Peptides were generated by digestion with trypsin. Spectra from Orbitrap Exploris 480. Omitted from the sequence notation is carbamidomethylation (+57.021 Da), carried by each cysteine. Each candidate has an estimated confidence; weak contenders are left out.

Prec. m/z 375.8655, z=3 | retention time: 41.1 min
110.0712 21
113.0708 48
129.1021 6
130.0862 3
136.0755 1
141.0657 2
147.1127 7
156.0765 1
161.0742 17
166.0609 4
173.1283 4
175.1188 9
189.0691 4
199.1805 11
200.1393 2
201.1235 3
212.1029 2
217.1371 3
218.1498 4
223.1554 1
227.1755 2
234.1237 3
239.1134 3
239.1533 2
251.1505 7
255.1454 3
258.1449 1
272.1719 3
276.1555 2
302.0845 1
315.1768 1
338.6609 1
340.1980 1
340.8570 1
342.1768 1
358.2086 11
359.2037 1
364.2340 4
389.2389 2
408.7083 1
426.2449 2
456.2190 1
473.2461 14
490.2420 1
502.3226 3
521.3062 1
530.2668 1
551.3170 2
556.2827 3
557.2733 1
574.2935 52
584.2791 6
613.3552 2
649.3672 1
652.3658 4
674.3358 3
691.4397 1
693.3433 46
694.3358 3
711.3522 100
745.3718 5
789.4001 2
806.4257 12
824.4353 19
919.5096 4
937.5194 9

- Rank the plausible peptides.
  GMIIHTNSPR
Confidence: near certain, 99%
Alternatives: none close

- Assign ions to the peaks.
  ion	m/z
Imm-H	110.0712
a2	161.0742
y1	175.1188
b2	189.0691
internal II-CO	199.1805
internal IH-CO	223.1554
internal II	227.1755
internal HT	239.1134
internal IH	251.1505
y2-NH3	255.1454
y2	272.1719
y3-NH3	342.1768
y3	359.2037
internal IIH	364.2340
y4-NH3	456.2190
y4	473.2461
y5-H2O	556.2827
y5	574.2935
y6-H2O	693.3433
y6	711.3522
y7-H2O	806.4257
y7	824.4353
y8-H2O	919.5096
y8	937.5194

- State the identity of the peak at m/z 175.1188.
  The peak at m/z 175.1188 is the ion y1, which here means the last residue (R), charge 1+.

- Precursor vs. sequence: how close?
  theoretical_mz=375.8660; error=-1.2 ppm.

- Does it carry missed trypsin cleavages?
  No, none.

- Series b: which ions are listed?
  b2.